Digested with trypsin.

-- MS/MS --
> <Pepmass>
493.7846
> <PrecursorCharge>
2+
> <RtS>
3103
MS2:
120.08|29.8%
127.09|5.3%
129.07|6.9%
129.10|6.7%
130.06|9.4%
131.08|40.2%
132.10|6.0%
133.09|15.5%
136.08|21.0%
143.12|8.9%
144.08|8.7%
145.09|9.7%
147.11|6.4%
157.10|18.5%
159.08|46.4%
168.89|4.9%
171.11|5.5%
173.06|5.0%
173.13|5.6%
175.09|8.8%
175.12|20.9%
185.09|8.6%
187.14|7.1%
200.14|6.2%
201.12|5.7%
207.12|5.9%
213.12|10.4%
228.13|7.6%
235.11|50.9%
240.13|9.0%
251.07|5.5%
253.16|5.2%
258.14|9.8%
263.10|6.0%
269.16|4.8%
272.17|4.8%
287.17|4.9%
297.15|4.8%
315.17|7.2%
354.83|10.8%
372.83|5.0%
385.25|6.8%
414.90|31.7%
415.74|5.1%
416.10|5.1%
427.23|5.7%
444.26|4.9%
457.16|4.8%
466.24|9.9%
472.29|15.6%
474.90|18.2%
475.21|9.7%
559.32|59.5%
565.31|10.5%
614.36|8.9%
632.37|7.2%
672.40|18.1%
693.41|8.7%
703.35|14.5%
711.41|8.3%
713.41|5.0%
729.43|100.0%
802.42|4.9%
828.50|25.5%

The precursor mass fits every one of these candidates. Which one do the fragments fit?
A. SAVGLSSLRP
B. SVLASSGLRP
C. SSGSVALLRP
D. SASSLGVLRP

SAVGLSSLRP, labeled A.

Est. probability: 99%
Annotation: 129.10 is internal-VG-CO, 131.08 is a2+, 143.12 is internal-AV-CO, 157.10 is internal-VG, 159.08 is b2+, 171.11 is internal-AV, 173.13 is internal-LS-CO, 201.12 is internal-LS, 228.13 is internal-AVG, 240.13 is b3-H2O+, 258.14 is b3+, 272.17 is y2+, 287.17 is a4+, 297.15 is b4-H2O+, 315.17 is b4+, 385.25 is y3+, 444.26 is internal-SSLR, 472.29 is y4+, 559.32 is y5+, 672.40 is y6+, 711.41 is y7-H2O+, 729.43 is y7+, 828.50 is y8+